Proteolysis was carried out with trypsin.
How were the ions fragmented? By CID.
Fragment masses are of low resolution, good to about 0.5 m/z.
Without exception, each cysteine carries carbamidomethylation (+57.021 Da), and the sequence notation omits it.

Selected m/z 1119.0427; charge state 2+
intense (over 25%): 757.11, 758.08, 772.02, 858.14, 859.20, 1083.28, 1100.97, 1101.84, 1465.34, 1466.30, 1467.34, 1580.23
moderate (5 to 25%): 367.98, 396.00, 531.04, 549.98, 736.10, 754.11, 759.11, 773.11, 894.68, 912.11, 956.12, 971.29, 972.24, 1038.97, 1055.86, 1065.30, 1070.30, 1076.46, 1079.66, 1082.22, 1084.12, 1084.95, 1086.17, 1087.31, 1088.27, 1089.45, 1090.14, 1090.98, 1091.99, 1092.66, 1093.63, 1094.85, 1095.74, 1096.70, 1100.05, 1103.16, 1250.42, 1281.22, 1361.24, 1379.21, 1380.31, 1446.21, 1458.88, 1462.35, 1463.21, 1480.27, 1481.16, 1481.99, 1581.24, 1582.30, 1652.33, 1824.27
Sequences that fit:
1. EQGVATADPSYFITPENIER [0.90]
Modifications: none | Molecular formula: C98H149N25O35 | Error: +2.7 ppm | Intensity explained: 49% | Observed mass: 2236.071 Da | Order taken from the database: E1-V4, A5-D8, P9-S10, Y11-F12, P15-E16, N17-R20
What each peak is: 396.00 [b4-H2O] | 531.04 [y4] | 754.11 [b8-H2O] | 757.11 [y6] | 758.08 [y6 13C] | 772.02 [b8] | 773.11 [b8 13C] | 858.14 [y7] | 859.20 [y7 13C] | 912.11 [y16++] | 956.12 [b10] | 971.29 [y8] | 1281.22 [y10] | 1361.24 [b13-H2O] | 1379.21 [b13] | 1462.35 [b14-H2O] | 1463.21 [b14-H2O 13C] | 1465.34 [y12] | 1466.30 [y12 13C] | 1480.27 [b14] | 1481.16 [b14 13C]